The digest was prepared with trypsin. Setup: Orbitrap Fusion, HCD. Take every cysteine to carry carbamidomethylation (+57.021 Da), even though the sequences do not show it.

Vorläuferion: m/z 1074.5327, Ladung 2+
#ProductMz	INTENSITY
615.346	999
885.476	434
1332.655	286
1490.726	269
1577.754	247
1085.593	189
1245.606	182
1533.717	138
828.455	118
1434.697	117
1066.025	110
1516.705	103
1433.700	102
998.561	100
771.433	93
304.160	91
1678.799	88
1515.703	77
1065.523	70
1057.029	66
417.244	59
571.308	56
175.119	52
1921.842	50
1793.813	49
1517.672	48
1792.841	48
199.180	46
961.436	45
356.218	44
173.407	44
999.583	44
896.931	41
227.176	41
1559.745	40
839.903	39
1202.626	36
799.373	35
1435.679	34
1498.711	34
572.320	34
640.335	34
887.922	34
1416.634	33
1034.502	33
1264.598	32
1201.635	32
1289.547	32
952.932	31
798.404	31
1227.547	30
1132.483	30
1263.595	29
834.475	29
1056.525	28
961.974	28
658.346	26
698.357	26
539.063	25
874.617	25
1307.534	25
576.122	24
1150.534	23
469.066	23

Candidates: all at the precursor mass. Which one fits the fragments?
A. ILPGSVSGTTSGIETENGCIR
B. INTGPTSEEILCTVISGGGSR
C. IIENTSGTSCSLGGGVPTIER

C - IIENTSGTSCSLGGGVPTIER. The number of matched b and y ions is 3 for A, 1 for B and 24 for C.

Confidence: 0.99
Annotation: 175.119 y1, 199.180 a2, 227.176 b2, 304.160 y2, 356.218 b3, 417.244 y3, 571.308 b5, 615.346 y5, 640.335 b6-H2O, 658.346 b6, 771.433 y7, 798.404 b8-H2O, 799.373 b8-NH3, 828.455 y8, 839.903 y17++, 885.476 y9, 887.922 y18-H2O++, 896.931 y18++, 952.932 y19-NH3++, 961.436 y19++, 998.561 y10, 1065.523 precursor-H2O++, 1066.025 precursor-NH3++, 1085.593 y11, 1132.483 b11-H2O, 1263.595 b12, 1264.598 b12 isotope, 1332.655 y13, 1416.634 b15-H2O, 1433.700 y14, 1434.697 y14 isotope, 1490.726 y15, 1515.703 b16-H2O, 1516.705 b16-NH3, 1533.717 b16, 1559.745 y16-H2O, 1577.754 y16, 1678.799 y17, 1792.841 y18